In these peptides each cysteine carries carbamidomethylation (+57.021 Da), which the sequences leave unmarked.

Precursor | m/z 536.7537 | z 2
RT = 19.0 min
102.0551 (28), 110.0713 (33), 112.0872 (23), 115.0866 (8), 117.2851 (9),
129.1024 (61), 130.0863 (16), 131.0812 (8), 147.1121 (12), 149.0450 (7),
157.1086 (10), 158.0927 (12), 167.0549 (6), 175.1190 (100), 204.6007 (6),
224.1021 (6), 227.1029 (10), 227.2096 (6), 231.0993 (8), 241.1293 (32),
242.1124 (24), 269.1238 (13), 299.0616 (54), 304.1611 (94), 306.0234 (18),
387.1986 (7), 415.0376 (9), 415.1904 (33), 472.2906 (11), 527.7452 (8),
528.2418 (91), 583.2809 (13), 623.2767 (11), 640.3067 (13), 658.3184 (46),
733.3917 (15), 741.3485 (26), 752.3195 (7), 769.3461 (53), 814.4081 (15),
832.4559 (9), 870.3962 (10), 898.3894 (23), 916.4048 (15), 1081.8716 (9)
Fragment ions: 175.1190 [y1]; 304.1611 [y2]; 528.2418 [precursor-NH3^2]; 769.3461 [b7]; 658.3184 [y6]; 415.1904 [b3]; 102.0551 [imm(E)]; 741.3485 [a7]; 112.0872 [imm(R-NH3)]; 898.3894 [b8]; 916.4048 [y8]; 269.1238 [b2-NH3]; 583.2809 [b5]; 640.3067 [b6]; 158.0927 [y1-NH3]; 623.2767 [b6-NH3]; 227.1029 [internal-EP]; 157.1086 [y1-H2O]; 870.3962 [a8]; 527.7452 [precursor-H2O^2]; 387.1986 [a3]; 752.3195 [b7-NH3]
Best match: REEPAGEER
P(correct): 0.99
Precursor error: -1.5 ppm
Explained intensity: 63%
Cleavages seen: 6 of 8
Protein match: Leucine-rich repeat and calponin homology domain-containing protein 4 (LRCH4, O75427)
Protein positions: 394-402
Protein's organism: Homo sapiens
Precursor neutral mass: 1071.493 Da
Order taken from the database: P4-A5

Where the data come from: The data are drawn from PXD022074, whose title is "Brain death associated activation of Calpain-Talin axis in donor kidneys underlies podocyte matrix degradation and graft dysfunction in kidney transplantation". Origin (species): Homo sapiens. Sample conditions: run type: fraction series; material: kidney cortex biopsy, pooled; fraction: gel slice 10. The digest was prepared with trypsin. MS instrument: Q Exactive HF.